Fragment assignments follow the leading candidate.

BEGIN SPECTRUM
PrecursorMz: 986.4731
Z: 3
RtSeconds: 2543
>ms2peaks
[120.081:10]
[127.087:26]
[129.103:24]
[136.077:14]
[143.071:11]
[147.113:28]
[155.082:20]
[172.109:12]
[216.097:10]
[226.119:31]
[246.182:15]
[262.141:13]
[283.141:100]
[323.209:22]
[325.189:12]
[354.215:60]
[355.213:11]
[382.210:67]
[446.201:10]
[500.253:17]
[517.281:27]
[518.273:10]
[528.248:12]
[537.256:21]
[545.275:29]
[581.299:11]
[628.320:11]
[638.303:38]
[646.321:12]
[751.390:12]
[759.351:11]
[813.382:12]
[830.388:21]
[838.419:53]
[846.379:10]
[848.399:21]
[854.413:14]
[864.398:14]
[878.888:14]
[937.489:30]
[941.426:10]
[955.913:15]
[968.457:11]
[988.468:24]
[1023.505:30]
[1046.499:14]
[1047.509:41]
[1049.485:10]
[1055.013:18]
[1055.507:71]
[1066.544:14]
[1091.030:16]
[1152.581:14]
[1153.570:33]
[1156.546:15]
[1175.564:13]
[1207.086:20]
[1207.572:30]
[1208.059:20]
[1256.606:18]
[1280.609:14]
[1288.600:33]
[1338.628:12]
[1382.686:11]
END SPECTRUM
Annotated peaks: b3 (283.14), y18^2 (1055.51), b4 (382.21), a4 (354.22), y7 (838.42), y5 (638.30), y10 (1153.57), y22^2 (1288.60), int. PQ (226.12), y18-64^2 (1023.51), y8 (937.49), b5 (545.28), y1 (147.11), a5 (517.28), a2 (127.09), y1-18 (129.10), int. PPK (323.21), b8 (848.40), y4 (537.26), b8-18 (830.39), b2 (155.08), y21^2 (1207.09), y22-64^2 (1256.61), y19^2 (1091.03), y2 (246.18), y20^2 (1156.55), y18-18^2 (1046.50), y9 (1066.54), immonium Y (136.08), b11-18 (1152.58), y6 (751.39), int. PQV (325.19), b5-17 (528.25), b6 (646.32), b7-18 (759.35), y12 (1382.69), int. PPKEE (581.30), b6-18 (628.32), int. QS (216.10)
Match: GPQVYTMAPPKEEM[Oxidation]TQSQ[Deamidated]VSITC[Carbamidomethyl]MVK
Estimated confidence: fair
Alternative assignments: GPQVYTMAPPKEEM[Oxidation]TQ[Deamidated]SQVSITC[Carbamidomethyl]MVK (speculative); GPQVYTMAP[Oxidation]PKEEMTQSQ[Deamidated]VSITC[Carbamidomethyl]MVK (speculative); GPQVYTMAPP[Oxidation]KEEMTQSQ[Deamidated]VSITC[Carbamidomethyl]MVK (speculative)
Positional isomers that this scan does not fully resolve.

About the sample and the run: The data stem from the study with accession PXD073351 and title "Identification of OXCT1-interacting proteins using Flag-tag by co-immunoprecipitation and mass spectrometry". Organism of origin: Homo sapiens. Conditions of this sample: strain: Huh7; material: cells; extract: Flag immunoprecipitate, in-gel trypsin digest. The proteins were cleaved with trypsin. Recorded with HCD fragmentation (instrument: Q Exactive HF-X).